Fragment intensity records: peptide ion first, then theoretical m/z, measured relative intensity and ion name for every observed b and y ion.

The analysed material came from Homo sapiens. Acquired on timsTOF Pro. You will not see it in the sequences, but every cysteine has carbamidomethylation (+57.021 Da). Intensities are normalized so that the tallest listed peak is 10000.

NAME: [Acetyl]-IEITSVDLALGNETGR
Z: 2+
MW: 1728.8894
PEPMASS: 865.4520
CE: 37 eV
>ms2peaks
Mz 333.19 relInt 8452 annotation y3
Mz 576.27 relInt 5908 annotation y5
Mz 633.30 relInt 10000 annotation y6
Mz 746.38 relInt 6729 annotation y7
Mz 817.42 relInt 8091 annotation y8
Mz 1231.63 relInt 5273 annotation y12

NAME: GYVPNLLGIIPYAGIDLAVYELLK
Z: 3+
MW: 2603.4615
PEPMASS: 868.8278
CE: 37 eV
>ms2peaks
Mz 502.32 relInt 10000 annotation y4
Mz 588.85 relInt 4810 annotation y10 2+
Mz 652.88 relInt 2976 annotation y12 2+
Mz 764.46 relInt 5728 annotation y6
Mz 782.93 relInt 9541 annotation y14 2+
Mz 835.49 relInt 5039 annotation y7
Mz 927.53 relInt 7251 annotation b9
Mz 948.58 relInt 4810 annotation y8
Mz 1040.61 relInt 2290 annotation b10

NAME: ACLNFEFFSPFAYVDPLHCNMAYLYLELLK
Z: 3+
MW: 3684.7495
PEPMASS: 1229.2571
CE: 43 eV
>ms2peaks
Mz 232.08 relInt 9131 annotation b2
Mz 345.16 relInt 7393 annotation b3
Mz 459.20 relInt 7393 annotation b4
Mz 502.32 relInt 3130 annotation y4
Mz 606.27 relInt 6436 annotation b5
Mz 735.31 relInt 5654 annotation b6
Mz 882.38 relInt 10000 annotation b7
Mz 1029.45 relInt 4175 annotation b8
Mz 1540.75 relInt 10000 annotation y25 2+

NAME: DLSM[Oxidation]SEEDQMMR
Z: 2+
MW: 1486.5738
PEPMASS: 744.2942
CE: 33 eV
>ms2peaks
Mz 316.15 relInt 3711 annotation b3
Mz 437.20 relInt 10000 annotation y3
Mz 463.19 relInt 5229 annotation b4
Mz 550.22 relInt 5835 annotation b5
Mz 565.26 relInt 4395 annotation y4
Mz 680.29 relInt 5078 annotation y5
Mz 809.33 relInt 8940 annotation y6
Mz 938.37 relInt 6440 annotation y7
Mz 1025.40 relInt 3635 annotation y8
Mz 1172.44 relInt 4243 annotation y9
Mz 1259.47 relInt 2576 annotation y10

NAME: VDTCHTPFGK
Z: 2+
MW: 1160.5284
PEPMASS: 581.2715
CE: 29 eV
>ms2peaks
Mz 204.13 relInt 6396 annotation y2
Mz 316.15 relInt 7573 annotation b3
Mz 351.20 relInt 7720 annotation y3
Mz 448.26 relInt 3457 annotation y4
Mz 476.18 relInt 6836 annotation b4
Mz 549.30 relInt 4558 annotation y5
Mz 613.24 relInt 6030 annotation b5
Mz 686.36 relInt 10000 annotation y6
Mz 714.29 relInt 9116 annotation b6
Mz 811.34 relInt 8457 annotation b7
Mz 846.39 relInt 1617 annotation y7
Mz 947.44 relInt 6396 annotation y8
Mz 958.41 relInt 5811 annotation b8
Mz 1015.43 relInt 4854 annotation b9
Mz 1062.47 relInt 3088 annotation y9